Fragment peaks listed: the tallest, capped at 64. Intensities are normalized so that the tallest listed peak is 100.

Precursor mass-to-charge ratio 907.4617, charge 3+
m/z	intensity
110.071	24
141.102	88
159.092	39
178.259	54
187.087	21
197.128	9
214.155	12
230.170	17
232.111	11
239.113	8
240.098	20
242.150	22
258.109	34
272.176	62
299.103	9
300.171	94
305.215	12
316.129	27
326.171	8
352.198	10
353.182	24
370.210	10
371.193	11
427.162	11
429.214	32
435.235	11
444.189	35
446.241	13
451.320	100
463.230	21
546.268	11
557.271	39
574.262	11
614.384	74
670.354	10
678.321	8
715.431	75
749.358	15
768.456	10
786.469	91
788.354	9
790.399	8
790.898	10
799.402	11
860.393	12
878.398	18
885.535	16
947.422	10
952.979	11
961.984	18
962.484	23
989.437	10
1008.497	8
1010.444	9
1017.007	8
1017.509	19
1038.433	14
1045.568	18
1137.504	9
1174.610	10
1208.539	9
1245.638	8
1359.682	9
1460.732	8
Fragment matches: 110.071 is imm(H), 159.092 is imm(W), 214.155 is internal QI-CO, 239.113 is internal HT, 240.098 is internal EQ-H2O, 242.150 is internal QI, 258.109 is internal EQ, 272.176 is a2, 300.171 is b2, 305.215 is tag ion, 316.129 is internal WE, 326.171 is internal PDL, 352.198 is internal LHT, 353.182 is internal EQI-H2O, 370.210 is internal QIQ, 371.193 is internal EQI, 429.214 is b3, 444.189 is internal WEQ, 451.320 is y1, 463.230 is internal PDLH, 557.271 is b4, 614.384 is y2, 670.354 is b5, 678.321 is internal PDLHTN, 715.431 is y3, 768.456 is y4-H2O, 786.469 is y4, 790.399 is y11-H2O++, 790.898 is y11-H2O++ isotope, 799.402 is y11++, 885.535 is y5, 952.979 is y14-H2O++, 961.984 is y14++, 962.484 is y14++ isotope, 1017.007 is y15-H2O++, 1017.509 is y15-NH3++, 1045.568 is y6, 1174.610 is y7, 1245.638 is y8, 1359.682 is y9, 1460.732 is y10
Best hit: IWEQIQPDLHTNAEC(cam)VATYK(tmtpro)
Reliability: almost certain
Also possible: none
Modified residues: carbamidomethylation on C15 and a TMTpro tag on K20
Chemical formula: C115[13C]7H187N29[15N]2O37S
Calculated mass: 2719.3600 Da
Precursor mass error: +1.2 ppm
Backbone bonds with an ion: 16 of 19
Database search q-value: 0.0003
From protein: Aminoacyl tRNA synthase complex-interacting multifunctional protein 1 (Aimp1, P31230)
Location: 268-287
Taxon: Mus musculus
Measured neutral mass: 2719.363 Da
Stretches of unproven order: I1-W2, P7-L9

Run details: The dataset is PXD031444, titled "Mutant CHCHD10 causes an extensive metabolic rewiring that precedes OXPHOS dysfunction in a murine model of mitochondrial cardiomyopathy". The sample was taken from Mus musculus. The sample: material: heart. The protein sample was treated with trypsin for digestion. The instrument was Orbitrap Fusion Lumos, and the fragmentation method was HCD.